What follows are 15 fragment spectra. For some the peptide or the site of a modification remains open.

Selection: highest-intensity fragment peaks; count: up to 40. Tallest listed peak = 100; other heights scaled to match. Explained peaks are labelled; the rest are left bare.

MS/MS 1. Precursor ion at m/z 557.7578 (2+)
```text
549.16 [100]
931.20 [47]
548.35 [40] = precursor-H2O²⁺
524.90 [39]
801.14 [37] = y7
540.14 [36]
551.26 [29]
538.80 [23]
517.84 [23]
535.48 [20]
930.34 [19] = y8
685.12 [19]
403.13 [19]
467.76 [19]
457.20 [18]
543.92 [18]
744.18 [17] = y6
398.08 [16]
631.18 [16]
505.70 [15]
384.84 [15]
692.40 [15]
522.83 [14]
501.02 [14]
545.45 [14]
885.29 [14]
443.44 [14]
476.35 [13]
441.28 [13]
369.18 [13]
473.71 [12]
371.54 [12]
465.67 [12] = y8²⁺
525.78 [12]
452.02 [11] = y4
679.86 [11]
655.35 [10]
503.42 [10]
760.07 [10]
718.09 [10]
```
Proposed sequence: IAEGYEM(ox)ASK
Confidence in the match: 70%
Runners-up: none found

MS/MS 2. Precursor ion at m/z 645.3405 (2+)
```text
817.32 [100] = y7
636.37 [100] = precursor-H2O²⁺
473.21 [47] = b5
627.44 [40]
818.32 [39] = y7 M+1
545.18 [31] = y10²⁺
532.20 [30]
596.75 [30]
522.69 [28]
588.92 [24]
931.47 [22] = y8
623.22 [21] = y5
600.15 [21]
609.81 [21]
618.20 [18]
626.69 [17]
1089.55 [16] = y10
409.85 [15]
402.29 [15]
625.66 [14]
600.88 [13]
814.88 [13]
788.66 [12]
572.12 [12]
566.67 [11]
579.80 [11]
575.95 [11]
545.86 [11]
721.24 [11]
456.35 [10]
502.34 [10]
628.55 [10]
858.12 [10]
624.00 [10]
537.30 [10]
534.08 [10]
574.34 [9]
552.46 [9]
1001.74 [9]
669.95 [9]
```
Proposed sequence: SLSANPPVEFTK
Confidence in the match: 80%
Runners-up: none found

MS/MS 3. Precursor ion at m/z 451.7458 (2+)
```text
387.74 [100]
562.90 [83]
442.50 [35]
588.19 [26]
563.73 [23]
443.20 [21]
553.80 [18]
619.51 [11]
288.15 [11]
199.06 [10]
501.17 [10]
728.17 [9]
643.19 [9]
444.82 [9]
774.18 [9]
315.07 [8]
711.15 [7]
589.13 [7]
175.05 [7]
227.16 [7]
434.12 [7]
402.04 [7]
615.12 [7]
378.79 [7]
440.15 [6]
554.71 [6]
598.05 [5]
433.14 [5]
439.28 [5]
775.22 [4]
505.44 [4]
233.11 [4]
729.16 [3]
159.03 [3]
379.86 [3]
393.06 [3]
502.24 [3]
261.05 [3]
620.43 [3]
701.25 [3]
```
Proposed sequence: unknown

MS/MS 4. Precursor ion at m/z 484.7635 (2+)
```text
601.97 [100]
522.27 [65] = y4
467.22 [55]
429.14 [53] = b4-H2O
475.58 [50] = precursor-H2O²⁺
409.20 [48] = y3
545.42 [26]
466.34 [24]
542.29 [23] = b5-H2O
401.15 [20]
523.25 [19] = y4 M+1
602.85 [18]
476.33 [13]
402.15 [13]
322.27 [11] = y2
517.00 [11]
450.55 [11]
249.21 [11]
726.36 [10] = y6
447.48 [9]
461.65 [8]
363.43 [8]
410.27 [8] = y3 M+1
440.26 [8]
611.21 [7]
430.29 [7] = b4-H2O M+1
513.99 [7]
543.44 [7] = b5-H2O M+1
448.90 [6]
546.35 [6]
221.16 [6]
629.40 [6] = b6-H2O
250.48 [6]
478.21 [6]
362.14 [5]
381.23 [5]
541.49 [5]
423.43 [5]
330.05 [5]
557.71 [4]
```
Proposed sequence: ELGFLSFR
Confidence in the match: 75%
Runners-up: none found

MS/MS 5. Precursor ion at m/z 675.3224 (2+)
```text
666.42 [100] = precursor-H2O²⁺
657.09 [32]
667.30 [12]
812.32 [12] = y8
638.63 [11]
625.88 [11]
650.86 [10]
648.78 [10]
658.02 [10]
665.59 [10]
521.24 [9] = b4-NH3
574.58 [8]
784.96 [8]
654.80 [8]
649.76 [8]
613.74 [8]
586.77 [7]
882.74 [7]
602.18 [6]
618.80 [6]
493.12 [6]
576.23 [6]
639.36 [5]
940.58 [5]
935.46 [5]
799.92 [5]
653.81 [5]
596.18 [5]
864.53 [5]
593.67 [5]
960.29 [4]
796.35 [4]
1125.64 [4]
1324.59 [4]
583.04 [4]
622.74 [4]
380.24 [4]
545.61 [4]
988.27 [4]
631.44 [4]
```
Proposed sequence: QYFVSSDVGYGK
Confidence in the match: 35%
Runners-up: none found

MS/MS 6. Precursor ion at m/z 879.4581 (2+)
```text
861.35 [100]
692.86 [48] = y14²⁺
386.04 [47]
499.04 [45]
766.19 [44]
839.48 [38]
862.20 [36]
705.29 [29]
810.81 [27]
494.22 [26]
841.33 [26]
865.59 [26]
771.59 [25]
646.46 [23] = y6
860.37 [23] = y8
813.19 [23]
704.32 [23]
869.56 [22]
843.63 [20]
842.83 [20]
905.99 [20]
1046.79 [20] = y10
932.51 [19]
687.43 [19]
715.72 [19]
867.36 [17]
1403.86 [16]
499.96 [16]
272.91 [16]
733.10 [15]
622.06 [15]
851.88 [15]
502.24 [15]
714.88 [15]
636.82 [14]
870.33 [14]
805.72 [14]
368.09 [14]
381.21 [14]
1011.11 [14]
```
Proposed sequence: QNMGLAPDADVLSSVLK
Confidence in the match: 25%
Runners-up: PPGTPM(ox)DARDFIIRR, probability 25%
More than one sequence is compatible with the scan.

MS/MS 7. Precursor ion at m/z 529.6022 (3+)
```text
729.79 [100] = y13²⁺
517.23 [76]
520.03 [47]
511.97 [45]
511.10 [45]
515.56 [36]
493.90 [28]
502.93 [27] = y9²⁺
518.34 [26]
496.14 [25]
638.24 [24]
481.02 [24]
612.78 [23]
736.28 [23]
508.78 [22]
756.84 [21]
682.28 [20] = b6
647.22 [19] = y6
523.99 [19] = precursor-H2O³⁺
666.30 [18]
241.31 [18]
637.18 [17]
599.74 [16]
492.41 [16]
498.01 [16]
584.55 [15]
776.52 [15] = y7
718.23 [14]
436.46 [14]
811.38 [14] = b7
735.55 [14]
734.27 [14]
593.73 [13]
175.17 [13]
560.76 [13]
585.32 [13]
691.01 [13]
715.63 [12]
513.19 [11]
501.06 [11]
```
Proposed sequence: KPEEVVEEDAGEKK
Confidence in the match: 60%
Runners-up: none found

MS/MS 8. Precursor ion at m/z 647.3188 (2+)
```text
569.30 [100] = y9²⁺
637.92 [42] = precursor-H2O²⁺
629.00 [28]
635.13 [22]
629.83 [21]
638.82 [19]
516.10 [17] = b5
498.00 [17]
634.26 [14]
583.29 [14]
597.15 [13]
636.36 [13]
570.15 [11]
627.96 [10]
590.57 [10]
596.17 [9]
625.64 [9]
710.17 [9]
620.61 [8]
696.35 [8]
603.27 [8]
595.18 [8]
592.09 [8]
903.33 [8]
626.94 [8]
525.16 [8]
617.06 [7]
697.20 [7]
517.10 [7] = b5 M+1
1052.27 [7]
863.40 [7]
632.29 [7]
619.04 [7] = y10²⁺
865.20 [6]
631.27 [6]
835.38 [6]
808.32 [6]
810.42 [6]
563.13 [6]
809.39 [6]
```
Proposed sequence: GVPDFWLNAM(ox)K
Confidence in the match: 30%
Runners-up: none found

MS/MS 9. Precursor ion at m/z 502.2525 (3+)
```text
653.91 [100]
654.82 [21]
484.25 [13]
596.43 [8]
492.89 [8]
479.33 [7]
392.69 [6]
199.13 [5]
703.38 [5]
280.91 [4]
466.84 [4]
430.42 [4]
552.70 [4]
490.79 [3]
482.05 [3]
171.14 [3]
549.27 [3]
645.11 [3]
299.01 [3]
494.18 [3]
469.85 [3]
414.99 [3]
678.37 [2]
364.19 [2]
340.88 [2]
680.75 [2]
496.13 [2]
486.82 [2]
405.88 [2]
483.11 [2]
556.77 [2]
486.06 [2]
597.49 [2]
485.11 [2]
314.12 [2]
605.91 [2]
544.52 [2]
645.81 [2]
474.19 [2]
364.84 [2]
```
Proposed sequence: no peptide assigned

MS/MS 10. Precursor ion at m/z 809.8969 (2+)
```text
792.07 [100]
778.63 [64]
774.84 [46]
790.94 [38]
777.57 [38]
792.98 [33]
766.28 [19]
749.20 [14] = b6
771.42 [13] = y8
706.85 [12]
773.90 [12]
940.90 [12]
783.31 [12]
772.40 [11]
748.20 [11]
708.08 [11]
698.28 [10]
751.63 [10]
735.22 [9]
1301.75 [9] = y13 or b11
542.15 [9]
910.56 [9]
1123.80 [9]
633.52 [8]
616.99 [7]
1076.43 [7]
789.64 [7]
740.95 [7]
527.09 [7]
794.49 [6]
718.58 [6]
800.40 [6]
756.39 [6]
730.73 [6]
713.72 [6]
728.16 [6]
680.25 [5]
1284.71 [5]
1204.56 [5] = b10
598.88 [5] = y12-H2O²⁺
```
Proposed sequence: (ac)-M(ox)QSDQTVSLRPGGGK
Confidence in the match: 70%
Runners-up: none found

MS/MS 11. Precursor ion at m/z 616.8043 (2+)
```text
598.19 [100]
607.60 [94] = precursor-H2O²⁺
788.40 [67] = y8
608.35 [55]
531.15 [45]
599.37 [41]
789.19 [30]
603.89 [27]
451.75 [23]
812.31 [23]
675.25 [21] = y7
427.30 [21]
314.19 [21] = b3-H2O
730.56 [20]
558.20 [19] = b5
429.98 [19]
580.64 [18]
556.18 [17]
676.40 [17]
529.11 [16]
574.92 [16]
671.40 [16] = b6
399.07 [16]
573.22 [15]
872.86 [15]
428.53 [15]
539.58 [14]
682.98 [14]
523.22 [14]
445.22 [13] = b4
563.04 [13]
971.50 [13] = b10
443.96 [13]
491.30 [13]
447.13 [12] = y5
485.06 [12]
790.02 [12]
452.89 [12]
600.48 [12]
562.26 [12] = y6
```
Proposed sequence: DDTIILDGAGDK
Confidence in the match: 95%
Runners-up: none found
Modified residues: none; Matched intensity: 30%

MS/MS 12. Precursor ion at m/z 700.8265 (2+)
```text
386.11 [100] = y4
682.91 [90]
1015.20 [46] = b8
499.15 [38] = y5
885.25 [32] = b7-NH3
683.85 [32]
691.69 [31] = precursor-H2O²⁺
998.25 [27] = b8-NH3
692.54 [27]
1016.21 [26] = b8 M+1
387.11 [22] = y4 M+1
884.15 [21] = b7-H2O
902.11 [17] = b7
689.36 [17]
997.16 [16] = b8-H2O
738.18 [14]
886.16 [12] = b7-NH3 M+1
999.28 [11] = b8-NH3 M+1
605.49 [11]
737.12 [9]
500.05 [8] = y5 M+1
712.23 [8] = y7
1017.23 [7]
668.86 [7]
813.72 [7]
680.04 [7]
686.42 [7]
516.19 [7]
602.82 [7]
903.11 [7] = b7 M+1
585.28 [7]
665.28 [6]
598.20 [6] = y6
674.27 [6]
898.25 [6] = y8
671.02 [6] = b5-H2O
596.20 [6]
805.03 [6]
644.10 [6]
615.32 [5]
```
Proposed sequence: EEDEWNVIPGGR
Confidence in the match: 90%
Runners-up: none found
Modified residues: none; Matched intensity: 60%; Taxon: Ceratopteris richardii

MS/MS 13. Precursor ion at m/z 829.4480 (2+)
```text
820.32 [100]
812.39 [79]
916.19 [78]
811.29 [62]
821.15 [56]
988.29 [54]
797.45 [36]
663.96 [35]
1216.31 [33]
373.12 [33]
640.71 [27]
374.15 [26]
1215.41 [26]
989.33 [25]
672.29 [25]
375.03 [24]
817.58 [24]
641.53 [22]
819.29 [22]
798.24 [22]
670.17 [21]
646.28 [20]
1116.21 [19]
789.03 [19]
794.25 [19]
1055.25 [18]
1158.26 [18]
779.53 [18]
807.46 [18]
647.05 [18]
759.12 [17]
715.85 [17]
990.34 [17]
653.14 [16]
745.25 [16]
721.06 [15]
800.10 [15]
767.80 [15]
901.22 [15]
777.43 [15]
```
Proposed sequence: no confident match

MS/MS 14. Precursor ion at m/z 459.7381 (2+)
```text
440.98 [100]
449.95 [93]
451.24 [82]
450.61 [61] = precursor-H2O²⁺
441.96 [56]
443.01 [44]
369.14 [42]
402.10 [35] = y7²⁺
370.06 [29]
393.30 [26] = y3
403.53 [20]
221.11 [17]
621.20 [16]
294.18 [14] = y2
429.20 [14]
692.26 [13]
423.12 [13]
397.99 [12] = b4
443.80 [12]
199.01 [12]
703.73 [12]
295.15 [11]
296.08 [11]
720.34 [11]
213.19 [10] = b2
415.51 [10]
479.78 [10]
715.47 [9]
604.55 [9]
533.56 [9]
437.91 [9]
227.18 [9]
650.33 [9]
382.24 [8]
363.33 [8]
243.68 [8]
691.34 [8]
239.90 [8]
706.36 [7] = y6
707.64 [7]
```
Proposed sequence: DPGQQVFK
Confidence in the match: 60%
Runners-up: none found

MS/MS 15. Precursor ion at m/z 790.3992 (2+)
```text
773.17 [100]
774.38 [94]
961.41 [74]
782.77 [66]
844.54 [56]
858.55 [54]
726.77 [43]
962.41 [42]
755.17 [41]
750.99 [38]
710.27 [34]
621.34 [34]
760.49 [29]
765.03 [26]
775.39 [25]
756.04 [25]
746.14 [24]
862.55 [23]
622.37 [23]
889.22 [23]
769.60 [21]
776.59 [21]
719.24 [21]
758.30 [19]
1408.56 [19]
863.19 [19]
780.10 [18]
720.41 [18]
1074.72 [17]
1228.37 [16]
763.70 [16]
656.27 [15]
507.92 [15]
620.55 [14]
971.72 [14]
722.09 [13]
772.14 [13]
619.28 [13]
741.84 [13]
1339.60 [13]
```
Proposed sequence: no confident match

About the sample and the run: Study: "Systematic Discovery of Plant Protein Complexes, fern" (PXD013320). The sample derives from Ceratopteris richardii. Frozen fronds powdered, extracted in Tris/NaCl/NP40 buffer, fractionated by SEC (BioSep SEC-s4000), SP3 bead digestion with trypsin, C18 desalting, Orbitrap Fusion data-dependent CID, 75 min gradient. The enzyme used for digestion was trypsin. The mass spectrometer used for acquisition was Orbitrap Fusion. The fragment scans are low resolution (about ±0.5 m/z).